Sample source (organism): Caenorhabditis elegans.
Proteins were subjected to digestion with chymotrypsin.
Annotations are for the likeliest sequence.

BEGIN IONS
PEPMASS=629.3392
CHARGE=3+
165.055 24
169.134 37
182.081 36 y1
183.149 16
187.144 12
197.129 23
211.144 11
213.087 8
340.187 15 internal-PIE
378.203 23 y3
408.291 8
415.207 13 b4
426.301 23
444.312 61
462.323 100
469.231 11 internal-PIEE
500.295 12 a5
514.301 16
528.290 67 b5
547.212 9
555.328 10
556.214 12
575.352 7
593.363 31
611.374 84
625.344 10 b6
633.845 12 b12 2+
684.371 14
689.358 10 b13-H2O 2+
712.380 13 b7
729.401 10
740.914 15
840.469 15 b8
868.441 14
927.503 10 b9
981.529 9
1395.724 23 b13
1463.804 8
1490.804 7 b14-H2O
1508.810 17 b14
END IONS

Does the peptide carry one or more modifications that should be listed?
Negative.

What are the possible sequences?
RSNGLPSKSPIEELPVY
Probability: 99%